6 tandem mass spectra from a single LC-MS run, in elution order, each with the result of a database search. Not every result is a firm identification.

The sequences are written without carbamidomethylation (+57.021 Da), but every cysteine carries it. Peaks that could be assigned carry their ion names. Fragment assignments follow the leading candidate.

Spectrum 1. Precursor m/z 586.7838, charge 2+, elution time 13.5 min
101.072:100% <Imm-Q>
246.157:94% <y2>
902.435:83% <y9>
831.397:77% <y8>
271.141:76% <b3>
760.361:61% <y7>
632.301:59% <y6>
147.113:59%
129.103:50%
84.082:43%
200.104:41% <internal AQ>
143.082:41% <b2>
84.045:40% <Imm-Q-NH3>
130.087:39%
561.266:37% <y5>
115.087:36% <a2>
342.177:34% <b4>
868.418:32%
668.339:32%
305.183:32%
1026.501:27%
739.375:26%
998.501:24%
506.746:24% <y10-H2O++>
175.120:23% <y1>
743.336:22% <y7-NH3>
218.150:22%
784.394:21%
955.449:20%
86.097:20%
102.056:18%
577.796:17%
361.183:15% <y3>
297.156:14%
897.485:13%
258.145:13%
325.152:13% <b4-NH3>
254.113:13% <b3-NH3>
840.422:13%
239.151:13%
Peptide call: AAQAAQAAQ(deam)DAR (confident)
Precursor error: -4.4 ppm
Intensity explained: 62%
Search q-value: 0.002
Organism: Gibberella zeae

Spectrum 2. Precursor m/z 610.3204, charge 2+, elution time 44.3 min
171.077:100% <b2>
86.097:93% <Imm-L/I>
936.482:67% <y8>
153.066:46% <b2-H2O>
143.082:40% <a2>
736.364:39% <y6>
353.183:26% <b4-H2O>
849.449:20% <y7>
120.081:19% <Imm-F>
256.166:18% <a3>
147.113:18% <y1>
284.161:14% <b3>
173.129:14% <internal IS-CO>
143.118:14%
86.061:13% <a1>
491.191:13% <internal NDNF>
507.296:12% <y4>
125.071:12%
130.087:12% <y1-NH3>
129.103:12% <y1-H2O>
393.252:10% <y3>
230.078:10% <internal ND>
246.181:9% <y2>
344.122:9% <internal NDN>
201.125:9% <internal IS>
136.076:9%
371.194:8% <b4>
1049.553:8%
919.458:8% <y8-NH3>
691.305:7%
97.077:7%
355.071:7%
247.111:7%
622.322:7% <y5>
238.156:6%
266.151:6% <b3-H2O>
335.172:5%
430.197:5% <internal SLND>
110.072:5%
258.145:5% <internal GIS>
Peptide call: (ac)-AGISLNDNFVK (fairly confident)
Precursor error: +1.5 ppm
Intensity explained: 88%
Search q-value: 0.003
Organism: Gibberella zeae

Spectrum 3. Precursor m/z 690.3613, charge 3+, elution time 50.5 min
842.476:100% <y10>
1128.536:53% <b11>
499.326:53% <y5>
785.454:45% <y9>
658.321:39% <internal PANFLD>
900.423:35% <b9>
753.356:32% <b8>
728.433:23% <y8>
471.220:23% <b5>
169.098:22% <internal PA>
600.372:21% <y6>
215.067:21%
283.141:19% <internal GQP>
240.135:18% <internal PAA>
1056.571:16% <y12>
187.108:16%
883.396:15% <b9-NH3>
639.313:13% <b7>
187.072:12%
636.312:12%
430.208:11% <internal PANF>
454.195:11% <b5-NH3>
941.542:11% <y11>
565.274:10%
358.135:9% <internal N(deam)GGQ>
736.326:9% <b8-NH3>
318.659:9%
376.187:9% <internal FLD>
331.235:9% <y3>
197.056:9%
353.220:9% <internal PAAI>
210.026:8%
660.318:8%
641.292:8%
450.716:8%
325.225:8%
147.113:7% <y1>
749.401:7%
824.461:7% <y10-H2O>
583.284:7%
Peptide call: LN(deam)GGQPANFLDVGGGATPAAIK (fairly confident)
Precursor error: +1.5 ppm
Intensity explained: 81%
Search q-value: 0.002
Organism: Gibberella zeae

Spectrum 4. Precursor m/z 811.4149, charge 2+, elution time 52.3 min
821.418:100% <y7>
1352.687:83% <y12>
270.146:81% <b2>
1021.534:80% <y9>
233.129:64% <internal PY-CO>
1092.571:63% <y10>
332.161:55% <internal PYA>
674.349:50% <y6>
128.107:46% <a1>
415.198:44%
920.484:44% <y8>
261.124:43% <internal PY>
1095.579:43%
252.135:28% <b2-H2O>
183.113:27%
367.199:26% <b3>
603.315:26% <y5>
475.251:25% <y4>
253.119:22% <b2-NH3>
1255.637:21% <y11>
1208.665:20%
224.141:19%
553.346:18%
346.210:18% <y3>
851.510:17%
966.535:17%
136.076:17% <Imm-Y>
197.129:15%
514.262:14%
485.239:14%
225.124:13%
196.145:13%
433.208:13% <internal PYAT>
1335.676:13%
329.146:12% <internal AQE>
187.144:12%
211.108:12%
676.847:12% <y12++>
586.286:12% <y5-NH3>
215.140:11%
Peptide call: (ac)-LNPYATVFAQEAQK (leaning)

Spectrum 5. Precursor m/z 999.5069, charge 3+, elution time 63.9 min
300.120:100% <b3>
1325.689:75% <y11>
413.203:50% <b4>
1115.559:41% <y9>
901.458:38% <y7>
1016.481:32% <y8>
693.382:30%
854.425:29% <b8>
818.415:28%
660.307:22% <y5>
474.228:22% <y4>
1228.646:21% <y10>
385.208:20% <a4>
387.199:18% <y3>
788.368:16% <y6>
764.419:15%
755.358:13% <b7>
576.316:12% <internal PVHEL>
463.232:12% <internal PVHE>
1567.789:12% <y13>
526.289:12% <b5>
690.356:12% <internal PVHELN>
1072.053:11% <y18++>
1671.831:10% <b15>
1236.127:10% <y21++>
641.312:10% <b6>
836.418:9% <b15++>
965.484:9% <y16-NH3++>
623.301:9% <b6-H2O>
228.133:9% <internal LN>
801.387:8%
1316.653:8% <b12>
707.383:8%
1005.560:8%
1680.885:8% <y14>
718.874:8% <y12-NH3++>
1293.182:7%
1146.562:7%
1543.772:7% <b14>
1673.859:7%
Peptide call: (+26)-TGDLLDNVPVHELNQPIVDLQWSPDR (fairly confident)
Precursor error: -1.7 ppm
Intensity explained: 85%
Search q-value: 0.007
Organism: Gibberella zeae

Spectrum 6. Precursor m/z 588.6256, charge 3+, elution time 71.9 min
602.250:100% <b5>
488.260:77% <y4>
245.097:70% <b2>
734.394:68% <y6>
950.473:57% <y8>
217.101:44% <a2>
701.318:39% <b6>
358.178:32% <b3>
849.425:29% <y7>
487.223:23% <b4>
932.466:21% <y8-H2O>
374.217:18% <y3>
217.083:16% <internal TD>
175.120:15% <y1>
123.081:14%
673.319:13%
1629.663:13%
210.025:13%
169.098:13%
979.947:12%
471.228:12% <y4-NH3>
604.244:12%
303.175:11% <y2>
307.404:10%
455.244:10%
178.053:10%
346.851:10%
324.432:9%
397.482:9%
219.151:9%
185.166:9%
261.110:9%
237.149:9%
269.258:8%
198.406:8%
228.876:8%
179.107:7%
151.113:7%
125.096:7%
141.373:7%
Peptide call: (+26)-SMIEDVITDFVNAQR (fairly confident)
Precursor error: -0.6 ppm
Intensity explained: 73%
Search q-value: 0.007
Organism: Gibberella zeae

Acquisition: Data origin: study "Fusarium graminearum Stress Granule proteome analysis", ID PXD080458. The sample was obtained from Fusarium graminearum. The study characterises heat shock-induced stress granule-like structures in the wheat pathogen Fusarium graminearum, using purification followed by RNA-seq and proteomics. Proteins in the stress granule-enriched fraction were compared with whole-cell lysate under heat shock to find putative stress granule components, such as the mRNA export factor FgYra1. Sample details: extract: stress granule-enriched fraction. Digested with trypsin. Acquired on Q Exactive.